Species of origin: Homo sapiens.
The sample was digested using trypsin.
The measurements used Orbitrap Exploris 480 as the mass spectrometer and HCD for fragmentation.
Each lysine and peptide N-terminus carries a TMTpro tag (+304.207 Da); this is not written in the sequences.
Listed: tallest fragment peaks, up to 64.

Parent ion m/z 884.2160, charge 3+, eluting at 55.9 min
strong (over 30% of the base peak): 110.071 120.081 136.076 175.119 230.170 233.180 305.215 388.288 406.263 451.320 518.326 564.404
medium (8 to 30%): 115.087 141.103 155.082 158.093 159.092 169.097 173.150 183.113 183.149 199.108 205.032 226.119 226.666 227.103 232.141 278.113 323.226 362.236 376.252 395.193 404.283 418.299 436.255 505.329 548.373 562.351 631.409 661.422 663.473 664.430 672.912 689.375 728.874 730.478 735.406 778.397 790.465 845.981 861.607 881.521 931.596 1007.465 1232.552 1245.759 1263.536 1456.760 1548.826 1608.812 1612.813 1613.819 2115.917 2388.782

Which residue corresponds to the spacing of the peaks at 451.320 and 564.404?
The gap equals 113.084 and corresponds to leucine or isoleucine (L/I), which has a residue mass of 113.084.

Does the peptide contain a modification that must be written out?
The answer is no.

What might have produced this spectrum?
- TVGVEPAADGKGVVVVIK (confidence 99%)

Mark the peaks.
305.215 -> intact tag | 451.320 -> y1+ | 406.263 -> b1+ | 564.404 -> y2+ | 790.465 -> b5+ | 562.351 -> b3+ | 505.329 -> b2+ | 663.473 -> y3+ | 661.422 -> b4+ | 845.981 -> b12++ | 861.607 -> y5+